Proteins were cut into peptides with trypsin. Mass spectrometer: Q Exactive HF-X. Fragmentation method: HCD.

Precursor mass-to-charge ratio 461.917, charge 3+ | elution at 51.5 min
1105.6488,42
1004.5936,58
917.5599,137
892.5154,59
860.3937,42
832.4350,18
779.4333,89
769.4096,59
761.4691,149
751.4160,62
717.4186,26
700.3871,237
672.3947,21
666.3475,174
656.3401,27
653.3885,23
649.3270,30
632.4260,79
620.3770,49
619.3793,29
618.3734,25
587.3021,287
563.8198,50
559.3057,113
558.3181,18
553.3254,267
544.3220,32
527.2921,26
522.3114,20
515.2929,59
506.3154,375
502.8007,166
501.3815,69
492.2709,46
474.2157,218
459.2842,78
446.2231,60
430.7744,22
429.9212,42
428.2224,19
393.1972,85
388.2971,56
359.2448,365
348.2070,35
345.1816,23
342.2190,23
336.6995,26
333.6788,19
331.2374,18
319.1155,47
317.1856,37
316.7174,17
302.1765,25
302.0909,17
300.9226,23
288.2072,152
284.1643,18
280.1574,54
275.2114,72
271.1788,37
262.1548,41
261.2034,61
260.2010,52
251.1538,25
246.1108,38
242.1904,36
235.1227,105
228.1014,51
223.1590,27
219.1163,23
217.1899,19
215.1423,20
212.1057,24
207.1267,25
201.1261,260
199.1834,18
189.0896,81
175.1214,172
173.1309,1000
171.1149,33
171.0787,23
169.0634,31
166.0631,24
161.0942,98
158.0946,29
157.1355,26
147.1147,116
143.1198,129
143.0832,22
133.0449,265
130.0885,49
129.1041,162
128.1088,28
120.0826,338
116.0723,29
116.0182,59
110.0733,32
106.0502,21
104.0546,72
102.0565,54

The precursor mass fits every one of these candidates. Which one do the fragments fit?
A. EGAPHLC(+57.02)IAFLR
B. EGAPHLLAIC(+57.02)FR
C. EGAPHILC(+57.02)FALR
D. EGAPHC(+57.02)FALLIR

It's C: EGAPHILC(+57.02)FALR.

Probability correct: 99%
Peak annotations: 175.1214 y1 | 288.2072 y2 | 359.2448 y3 | 506.3154 y4 | 666.3475 y5 | 333.6788 y5++ | 779.4333 y6 | 892.5154 y7 | 515.2929 y8++ | 563.8198 y9++ | 158.0946 y1-NH3 | 271.1788 y2-NH3 | 342.2190 y3-NH3 | 649.3270 y5-NH3 | 169.0634 b2-H2O | 474.2157 b5-H2O | 587.3021 b6-H2O | 700.3871 b7-H2O | 102.0565 a1 | 348.2070 PHI internal | 110.0733 imm H | 120.0826 imm F | 133.0449 imm C(cam)